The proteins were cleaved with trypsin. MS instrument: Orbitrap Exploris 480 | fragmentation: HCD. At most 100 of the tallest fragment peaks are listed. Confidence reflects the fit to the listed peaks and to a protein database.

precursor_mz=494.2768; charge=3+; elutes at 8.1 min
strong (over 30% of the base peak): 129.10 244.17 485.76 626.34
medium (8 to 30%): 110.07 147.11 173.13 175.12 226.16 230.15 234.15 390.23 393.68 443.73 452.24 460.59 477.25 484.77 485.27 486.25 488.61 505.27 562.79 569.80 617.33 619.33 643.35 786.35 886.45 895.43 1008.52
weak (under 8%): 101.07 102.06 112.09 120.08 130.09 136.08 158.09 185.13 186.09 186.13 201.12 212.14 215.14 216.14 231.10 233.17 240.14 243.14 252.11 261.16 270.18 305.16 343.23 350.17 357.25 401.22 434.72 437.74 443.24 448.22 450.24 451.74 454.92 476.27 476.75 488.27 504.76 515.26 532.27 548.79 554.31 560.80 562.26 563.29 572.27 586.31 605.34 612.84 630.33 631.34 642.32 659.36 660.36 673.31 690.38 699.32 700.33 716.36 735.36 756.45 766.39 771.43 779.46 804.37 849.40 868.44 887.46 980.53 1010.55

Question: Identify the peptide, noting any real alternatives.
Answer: TKLETEHREIPK
Estimated probability: 99%
Runners-up: -

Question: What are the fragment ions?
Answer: y1 at 147.11, y2 at 244.17, y3 at 357.25, y6 at 779.46, y6^2+ at 390.23, y8^2+ at 505.27, y9^2+ at 569.80, y10^2+ at 626.34, y11^2+ at 690.38, y11^3+ at 460.59, b2 at 230.15, b3 at 343.23, b9^2+ at 562.79, b10^2+ at 619.33, y1-H2O at 129.10, y1-NH3 at 130.09, y2-H2O at 226.16, y9-H2O^2+ at 560.80, y10-H2O^2+ at 617.33, b2-H2O at 212.14, p-H2O^3+ at 488.27, p-NH3^3+ at 488.61, imm. E at 102.06, imm. H at 110.07, imm. R-NH3 at 112.09